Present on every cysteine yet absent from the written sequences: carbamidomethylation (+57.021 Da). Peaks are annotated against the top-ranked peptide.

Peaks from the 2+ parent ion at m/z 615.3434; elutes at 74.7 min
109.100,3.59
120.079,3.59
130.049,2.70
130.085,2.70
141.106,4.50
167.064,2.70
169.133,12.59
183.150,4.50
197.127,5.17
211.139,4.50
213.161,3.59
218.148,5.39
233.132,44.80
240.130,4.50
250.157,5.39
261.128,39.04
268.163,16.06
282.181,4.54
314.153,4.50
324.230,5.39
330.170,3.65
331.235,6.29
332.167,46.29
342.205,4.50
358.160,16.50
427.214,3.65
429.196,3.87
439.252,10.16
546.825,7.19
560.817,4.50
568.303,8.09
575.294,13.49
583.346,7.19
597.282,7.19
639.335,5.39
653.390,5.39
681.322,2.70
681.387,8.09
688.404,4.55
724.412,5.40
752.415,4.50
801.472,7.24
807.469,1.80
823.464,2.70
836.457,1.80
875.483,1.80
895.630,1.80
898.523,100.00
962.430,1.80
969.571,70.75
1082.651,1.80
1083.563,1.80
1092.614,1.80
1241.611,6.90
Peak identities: 218.148 is y_2 | 331.235 is y_3 | 575.294 is y_5 | 801.472 is y_7 | 898.523 is y_8 | 969.571 is y_9 | 1082.651 is y_10 | 261.128 is b_2 | 332.167 is b_3 | 1083.563 is b_10 | 130.085 is y_1-NH3 | 197.127 is b_2-CH4SO | 268.163 is b_3-CH4SO | 314.153 is b_3-H2O | 752.415 is b_7-H2O | 233.132 is a_2 | 583.346 is precursor-CH4SO²⁺ | 282.181 is internal IAP | 324.230 is internal PLI | 342.205 is internal LID | 358.160 is internal IDE | 429.196 is internal DELA | 681.387 is internal PLIDEL
Best match: M(ox)IAPLIDELAK [0.70]; alternatively M(ox)IAPLIDEIAK [0.30]
Neutral mass: 1228.672 Da

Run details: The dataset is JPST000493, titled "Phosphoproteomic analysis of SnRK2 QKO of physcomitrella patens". Experimental condition: organism: Physcomitrella patens. Proteins were digested with trypsin. The mass spectrometer used for acquisition was TripleTOF 5600.